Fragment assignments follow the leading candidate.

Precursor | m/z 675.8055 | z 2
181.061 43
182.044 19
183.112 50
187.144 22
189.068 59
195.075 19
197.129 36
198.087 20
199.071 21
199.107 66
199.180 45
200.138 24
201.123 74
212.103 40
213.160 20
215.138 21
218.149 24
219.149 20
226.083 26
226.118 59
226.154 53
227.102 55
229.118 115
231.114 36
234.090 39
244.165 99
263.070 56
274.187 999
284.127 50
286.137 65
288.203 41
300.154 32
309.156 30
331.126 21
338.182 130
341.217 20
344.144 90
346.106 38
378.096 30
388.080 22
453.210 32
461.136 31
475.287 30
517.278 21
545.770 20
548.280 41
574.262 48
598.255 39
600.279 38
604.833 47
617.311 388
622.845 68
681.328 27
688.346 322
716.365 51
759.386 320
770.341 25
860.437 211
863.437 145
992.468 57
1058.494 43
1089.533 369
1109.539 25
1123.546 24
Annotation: [(274.187, "y2 +VR"), (617.311, "y5 +PMD"), (688.346, "y6 +A"), (759.386, "y7 +A"), (860.437, "y8 +T"), (229.118, "b2 +ID"), (344.144, "b3 +D"), (600.279, "y5-17"), (1058.494, "y10-64"), (201.123, "a2"), (263.070, "int(DM(ox))"), (378.096, "int(DDM(ox))")]
Sequence: IDDM(ox)TAAPMDVR
P(correct): 99%
Alternative assignments: nothing close
Modified residues: oxidation on M4 | Elemental formula: C54H91N15O21S2 | Mass error: +0.7 ppm | Share of listed intensity explained: 52% | Backbone bonds with an ion: 7 of 11 | Protein match: Replication protein A 32 kDa subunit (RPA2, P15927) | Location: 94-105 | Protein's organism: Homo sapiens

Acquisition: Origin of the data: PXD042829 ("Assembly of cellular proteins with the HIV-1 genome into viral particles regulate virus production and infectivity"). The sample was prepared from Homo sapiens. Conditions of this sample: strain: SupT1; material: Flag immunoprecipitate from cell lysate. Proteins were cut into peptides with trypsin. The data come from Q Exactive. Fragment peaks have been charge-reduced to 1+ wherever their charge could be determined.